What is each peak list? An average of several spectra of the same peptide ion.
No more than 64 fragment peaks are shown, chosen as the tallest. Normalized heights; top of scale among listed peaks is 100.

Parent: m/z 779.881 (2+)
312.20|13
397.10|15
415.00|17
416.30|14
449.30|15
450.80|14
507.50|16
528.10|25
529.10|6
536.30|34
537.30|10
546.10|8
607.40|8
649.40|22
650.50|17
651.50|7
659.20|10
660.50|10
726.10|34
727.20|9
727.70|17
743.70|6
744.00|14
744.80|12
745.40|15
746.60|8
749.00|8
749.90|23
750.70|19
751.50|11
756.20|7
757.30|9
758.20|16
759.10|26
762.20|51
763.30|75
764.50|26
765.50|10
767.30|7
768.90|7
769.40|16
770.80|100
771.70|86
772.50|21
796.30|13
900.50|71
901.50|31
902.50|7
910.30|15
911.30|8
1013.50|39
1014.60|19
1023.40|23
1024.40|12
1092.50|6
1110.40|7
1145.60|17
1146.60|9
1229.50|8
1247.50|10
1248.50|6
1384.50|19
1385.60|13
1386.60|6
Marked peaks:
312.20 → y2
415.00 → b4-H2O
449.30 → y3
450.80 → y7^2+
507.50 → y8^2+
528.10 → b5-H2O
529.10 → b5-H2O isotope
536.30 → y4
537.30 → y4 isotope
546.10 → b5
607.40 → y10^2+
649.40 → y5
659.20 → b6
745.40 → y6-H2O
746.60 → y6-H2O isotope
763.30 → y6
770.80 → precursor-H2O^2+
796.30 → b7
900.50 → y7
901.50 → y7 isotope
910.30 → b8
911.30 → b8 isotope
1013.50 → y8
1014.60 → y8 isotope
1023.40 → b9
1024.40 → b9 isotope
1092.50 → b10-H2O
1110.40 → b10
1229.50 → b11-H2O
1247.50 → b11
1248.50 → b11 isotope
1384.50 → b12
1385.60 → b12 isotope
First choice: C(+39.99)TTSILHNLSHHR
Confidence in the match: 0.99
From protein: Junction plakoglobin (Jup, Q6P0K8) | Position in protein: 204-216 | Organism: Rattus norvegicus | Order not shown by the fragments: C1-T3, S4-I5

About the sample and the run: The sample originates from Rattus norvegicus. Fragmentation: CID. The fragment scans are low resolution (about ±0.5 m/z).